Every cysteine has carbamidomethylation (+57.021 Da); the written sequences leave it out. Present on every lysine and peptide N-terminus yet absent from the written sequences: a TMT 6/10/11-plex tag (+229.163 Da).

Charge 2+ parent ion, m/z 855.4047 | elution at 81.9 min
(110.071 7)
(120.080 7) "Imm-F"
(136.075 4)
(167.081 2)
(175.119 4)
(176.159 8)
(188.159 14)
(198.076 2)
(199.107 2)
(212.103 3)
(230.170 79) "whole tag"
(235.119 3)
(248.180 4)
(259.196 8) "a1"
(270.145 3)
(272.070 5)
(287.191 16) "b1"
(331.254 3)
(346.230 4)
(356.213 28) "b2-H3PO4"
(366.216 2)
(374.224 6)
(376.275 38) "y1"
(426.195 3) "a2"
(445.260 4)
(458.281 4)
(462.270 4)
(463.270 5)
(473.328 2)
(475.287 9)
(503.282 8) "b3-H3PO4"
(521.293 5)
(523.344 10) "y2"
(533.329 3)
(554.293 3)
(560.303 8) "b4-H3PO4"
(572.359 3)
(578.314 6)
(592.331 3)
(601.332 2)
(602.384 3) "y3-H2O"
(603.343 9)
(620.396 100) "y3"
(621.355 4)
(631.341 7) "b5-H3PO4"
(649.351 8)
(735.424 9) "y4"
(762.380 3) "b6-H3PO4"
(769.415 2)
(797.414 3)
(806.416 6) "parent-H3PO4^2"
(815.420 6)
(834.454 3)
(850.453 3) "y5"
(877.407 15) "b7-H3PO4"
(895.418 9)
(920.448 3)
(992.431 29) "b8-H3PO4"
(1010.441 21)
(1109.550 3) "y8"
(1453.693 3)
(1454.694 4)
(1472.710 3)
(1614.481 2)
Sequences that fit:
* GS[+79.9663]FGAMDDPFK (almost certain)
Elemental formula: C68[13C]8H115N14[15N]2O24PS
Theoretical neutral mass: 1708.7938 Da
Explained intensity: 65%
Backbone bonds with an ion: 7 of 10
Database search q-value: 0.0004
Precursor neutral mass: 1708.795 Da

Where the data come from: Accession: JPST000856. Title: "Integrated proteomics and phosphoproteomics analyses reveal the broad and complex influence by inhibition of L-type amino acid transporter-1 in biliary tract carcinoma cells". In terms of species, the sample is from Homo sapiens. The protease here was trypsin. Spectra from Q Exactive.